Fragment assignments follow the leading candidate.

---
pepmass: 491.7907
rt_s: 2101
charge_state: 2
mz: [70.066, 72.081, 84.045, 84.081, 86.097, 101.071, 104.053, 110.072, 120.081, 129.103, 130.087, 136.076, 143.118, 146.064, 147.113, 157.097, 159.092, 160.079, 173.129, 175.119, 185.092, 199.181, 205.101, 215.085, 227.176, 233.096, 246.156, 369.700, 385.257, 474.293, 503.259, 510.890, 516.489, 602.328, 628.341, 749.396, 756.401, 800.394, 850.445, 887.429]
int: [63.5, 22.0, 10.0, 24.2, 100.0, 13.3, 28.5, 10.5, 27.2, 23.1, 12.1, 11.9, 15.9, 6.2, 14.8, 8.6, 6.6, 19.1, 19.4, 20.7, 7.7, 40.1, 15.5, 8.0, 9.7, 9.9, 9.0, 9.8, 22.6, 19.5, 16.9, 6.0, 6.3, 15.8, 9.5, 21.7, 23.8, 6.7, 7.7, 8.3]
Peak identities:
175.119: y1
385.257: y3
628.341: y5
756.401: y6
227.176: b2
369.700: y6-H2O++
199.181: a2
70.066: P immonium
84.045: Q-NH3 immonium
86.097: L/I immonium
101.071: Q immonium
Shortlist: {"IIQQDPLR": "good, 95%"}
Calculated mass: 981.5607 Da
Explained intensity: 44%
Backbone bonds with an ion: 4 of 7
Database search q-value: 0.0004
Taxon: Mus musculus
Order not fixed by the main ion series: Q4-D5, P6-L7
Looks chimeric with: MTFVEAQR [z=2] - b2 233.096, y4 503.259, y5 602.328, y6 749.396, y7 850.445

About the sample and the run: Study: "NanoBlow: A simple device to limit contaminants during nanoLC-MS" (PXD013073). The sample is from Mus musculus. Sample conditions: material: brain tryptic digest; dose: 100 ng peptide injected. Cleavage enzyme: trypsin. Instrument: Q Exactive (fragmentation by HCD).